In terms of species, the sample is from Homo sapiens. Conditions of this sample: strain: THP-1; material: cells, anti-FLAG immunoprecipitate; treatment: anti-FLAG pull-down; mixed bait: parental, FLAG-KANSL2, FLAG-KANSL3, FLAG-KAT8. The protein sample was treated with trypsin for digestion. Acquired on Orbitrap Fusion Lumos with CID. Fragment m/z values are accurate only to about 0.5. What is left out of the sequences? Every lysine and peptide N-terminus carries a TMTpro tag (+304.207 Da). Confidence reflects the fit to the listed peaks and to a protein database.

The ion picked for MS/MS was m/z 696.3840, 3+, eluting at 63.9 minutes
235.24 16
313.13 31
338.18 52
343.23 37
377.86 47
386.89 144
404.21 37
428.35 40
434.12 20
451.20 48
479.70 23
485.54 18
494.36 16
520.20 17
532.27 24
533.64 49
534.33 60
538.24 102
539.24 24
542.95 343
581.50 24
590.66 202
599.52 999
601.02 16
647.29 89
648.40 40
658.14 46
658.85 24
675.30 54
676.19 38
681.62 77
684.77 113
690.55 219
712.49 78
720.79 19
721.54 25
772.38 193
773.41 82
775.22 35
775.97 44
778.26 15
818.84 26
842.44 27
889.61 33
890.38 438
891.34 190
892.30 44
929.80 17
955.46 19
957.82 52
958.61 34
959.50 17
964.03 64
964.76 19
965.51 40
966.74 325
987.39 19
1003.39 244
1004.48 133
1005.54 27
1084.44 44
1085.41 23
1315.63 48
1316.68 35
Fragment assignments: y3++ = 338.18 | y4++ = 386.89 | b1 = 404.21 | y1 = 451.20 | b2 = 532.27 | y2 = 538.24 | y2 iso1 = 539.24 | y7++ = 542.95 | y8-NH3++ or y8-H2O++ = 590.66 | y8++ = 599.52 | b3 = 647.29 | b3 iso1 = 648.40 | y3 = 675.30 | parent-H2O+++ = 690.55 | y4 = 772.38 | y4 iso1 = 773.41 | b12++ = 818.84 | y12++ = 842.44 | b5 = 890.38 | b5 iso1 = 891.34 | y6 = 987.39 | b6 = 1003.39 | b6 iso1 = 1004.48 | y7 = 1084.44 | y7 iso1 = 1085.41 | b9 = 1315.63 | b9 iso1 = 1316.68
Leading candidate: VQDQDLPNTPHSK
Reliability: 99%
Modified residues: only the fixed ones; Calculated monoisotopic mass: 2086.1304 Da; Mass error: -0.1 ppm; Bonds covered: 10 of 12; From protein: Desmocollin-1 (DSC1, Q08554); Residues: 377-389; Taxon: Homo sapiens; Observed mass: 2086.130 Da; Residues whose order the peaks leave open: Q4-D5, N8-T9